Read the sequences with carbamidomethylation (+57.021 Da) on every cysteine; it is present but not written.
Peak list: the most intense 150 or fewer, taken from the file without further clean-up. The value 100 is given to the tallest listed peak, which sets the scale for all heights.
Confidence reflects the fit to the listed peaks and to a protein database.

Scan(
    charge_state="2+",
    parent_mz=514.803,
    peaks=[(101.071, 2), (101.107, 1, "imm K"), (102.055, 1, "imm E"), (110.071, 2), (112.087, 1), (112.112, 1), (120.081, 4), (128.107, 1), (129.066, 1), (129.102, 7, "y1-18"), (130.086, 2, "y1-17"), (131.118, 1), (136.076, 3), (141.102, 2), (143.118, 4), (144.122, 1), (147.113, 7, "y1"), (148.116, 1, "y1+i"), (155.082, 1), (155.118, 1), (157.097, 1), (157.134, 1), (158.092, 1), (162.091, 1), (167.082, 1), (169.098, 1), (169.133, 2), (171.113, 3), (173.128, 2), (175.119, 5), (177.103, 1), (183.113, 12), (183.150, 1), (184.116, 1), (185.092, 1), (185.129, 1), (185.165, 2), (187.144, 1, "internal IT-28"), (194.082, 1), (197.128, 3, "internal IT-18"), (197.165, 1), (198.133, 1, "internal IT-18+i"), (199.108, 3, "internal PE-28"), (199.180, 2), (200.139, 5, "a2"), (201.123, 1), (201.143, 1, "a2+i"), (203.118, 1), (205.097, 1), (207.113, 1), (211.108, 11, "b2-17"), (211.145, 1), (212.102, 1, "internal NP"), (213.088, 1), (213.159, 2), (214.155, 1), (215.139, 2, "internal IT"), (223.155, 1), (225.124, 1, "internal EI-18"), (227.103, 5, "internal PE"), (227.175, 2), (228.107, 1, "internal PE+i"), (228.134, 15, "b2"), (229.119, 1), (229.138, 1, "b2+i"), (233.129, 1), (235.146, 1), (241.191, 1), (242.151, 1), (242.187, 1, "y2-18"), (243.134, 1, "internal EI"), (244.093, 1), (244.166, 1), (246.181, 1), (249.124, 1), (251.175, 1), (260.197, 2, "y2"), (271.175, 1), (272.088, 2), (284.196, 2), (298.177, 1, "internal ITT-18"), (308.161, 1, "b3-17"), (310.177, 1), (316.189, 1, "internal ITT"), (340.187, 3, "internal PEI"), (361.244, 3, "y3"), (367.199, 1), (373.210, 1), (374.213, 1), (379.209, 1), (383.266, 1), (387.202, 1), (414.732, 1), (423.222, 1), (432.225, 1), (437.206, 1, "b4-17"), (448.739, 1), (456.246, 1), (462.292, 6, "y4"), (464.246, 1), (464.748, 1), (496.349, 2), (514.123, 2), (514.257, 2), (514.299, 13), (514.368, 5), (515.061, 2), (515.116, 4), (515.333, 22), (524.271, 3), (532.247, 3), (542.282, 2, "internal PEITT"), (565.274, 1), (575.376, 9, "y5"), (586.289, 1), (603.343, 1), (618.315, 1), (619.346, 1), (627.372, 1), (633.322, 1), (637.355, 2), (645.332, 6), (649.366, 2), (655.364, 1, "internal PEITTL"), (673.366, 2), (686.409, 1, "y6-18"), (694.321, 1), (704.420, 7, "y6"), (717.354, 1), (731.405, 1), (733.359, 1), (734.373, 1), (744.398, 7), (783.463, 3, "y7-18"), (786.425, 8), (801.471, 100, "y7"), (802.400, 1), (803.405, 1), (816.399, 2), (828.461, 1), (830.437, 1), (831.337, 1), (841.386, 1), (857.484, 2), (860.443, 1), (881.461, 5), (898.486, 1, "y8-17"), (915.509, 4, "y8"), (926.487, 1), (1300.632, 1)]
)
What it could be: {"LNPEITTLK": "confident, 99%"}
Modified residues: none
Explained intensity: 52%
Measured neutral mass: 1027.591 Da

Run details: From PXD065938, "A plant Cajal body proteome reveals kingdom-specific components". Organism of origin: Nicotiana benthamiana. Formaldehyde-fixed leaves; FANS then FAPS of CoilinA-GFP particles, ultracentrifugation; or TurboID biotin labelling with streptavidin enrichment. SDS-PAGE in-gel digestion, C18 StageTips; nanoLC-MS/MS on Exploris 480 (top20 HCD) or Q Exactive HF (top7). Recorded for this sample: material: leaf nuclear fractions and isolated Cajal bodies; extract: fluorescence-activated sorted nuclei and particles, crosslink reversed; method: label-free, Orbitrap Exploris 480, top20 HCD; pooled peak list. The protease here was trypsin. Fragment peaks have been charge-reduced to 1+ wherever their charge could be determined.